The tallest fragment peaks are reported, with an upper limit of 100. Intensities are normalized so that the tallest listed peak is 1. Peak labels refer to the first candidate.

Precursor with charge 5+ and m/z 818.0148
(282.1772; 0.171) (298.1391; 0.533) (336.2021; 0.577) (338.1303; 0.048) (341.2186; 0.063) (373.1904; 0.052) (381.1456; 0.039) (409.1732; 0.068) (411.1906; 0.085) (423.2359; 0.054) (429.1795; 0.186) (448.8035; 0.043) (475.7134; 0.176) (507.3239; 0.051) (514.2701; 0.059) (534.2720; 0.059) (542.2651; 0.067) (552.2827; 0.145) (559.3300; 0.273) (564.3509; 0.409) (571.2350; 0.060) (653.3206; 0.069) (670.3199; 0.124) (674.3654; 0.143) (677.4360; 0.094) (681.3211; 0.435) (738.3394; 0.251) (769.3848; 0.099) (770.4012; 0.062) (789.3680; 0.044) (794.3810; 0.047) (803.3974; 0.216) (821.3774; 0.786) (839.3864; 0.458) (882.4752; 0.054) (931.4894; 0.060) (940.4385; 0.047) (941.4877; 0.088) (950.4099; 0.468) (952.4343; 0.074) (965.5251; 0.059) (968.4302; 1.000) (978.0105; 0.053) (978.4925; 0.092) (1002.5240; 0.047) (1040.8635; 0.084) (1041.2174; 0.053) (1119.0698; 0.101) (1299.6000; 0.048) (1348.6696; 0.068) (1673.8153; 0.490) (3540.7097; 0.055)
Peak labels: 559.3300 (y(5)); 674.3654 (y(6)); 803.3974 (y(7)); 931.4894 (y(8)); 1002.5240 (y(9)); 1673.8153 (y(16)); 978.0105 (y(19)^2+); 1119.0698 (y(22)^2+); 336.2021 (b(3)); 423.2359 (b(4)); 552.2827 (b(5)); 681.3211 (b(6)); 738.3394 (b(7)); 839.3864 (b(8)); 968.4302 (b(9)); 534.2720 (b(5)-H2O); 821.3774 (b(8)-H2O); 411.1906 (b(8)-H2O^2+); 950.4099 (b(9)-H2O); 475.7134 (b(9)-H2O^2+); 653.3206 (a(6)); 940.4385 (a(9)); 298.1391 (int. PEA); 341.2186 (int. LQV); 373.1904 (int. MLQ); 429.1795 (int. PEAM); 507.3239 (int. PKPAL); 542.2651 (int. PEAML); 571.2350 (int. PAGTED); 670.3199 (int. PEAMLQ)
Assignment: VHVSEEGTEPEAMLQVLGPKPALPAGTEDTAKEDAANRK
Confidence: fairly confident
Not ruled out: none
Molecular formula: C174H285N49O62S
Intensity explained: 79%
Backbone bonds with an ion: 15 of 38
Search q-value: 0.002
Order not shown by the fragments: V1-V3, P10-L17, G18-K20, P21-L23, P24-T30, A35-K39

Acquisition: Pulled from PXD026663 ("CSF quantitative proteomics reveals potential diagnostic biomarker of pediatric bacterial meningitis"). Sample origin: Homo sapiens. Digestion was done with trypsin. Note that the instrument was Q Exactive. Peaks come from MaxQuant's processed lists, in which most multiply charged fragments are given as 1+.